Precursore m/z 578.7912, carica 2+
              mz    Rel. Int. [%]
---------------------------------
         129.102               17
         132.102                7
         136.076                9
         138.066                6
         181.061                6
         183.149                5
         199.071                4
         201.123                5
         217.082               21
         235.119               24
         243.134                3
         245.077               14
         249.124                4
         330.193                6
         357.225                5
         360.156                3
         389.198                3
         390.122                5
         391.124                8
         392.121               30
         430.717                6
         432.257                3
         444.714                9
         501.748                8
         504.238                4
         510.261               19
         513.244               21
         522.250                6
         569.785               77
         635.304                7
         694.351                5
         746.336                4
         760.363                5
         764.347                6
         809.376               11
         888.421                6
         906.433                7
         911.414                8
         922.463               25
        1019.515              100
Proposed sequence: HPLDRDYQL (confident, 99%)
Mods: none
Molecular formula: C51H77N15O16
Calculated monoisotopic mass: 1155.5673 Da
Cleavages seen: 5 of 8
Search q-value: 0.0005
Protein: Protein mono-ADP-ribosyltransferase PARP3 (PARP3, Q9Y6F1)
Position in protein: 313-321
Measured neutral mass: 1155.568 Da
Order taken from the database: R5-Q8
Peaks accounted for: 132.10 = y1 | 136.08 = Imm-Y | 235.12 = b2 | 243.13 = y2-NH3 | 330.19 = b3-H2O | 501.75 = y8-NH3++ | 504.24 = b8-H2O++ | 510.26 = y8++ | 513.24 = b8++ | 569.79 = precursor-H2O++ | 694.35 = y5 | 760.36 = internal PLDRDY | 809.38 = y6 | 922.46 = y7 | 1019.52 = y8

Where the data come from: Sample from Homo sapiens. Conditions of this sample: strain: LP-1; material: cell line MHC class I immunopeptides; extract: 35% acetonitrile C18 elution. Undigested sample; no protease applied. How were the spectra acquired? On Q Exactive, using HCD.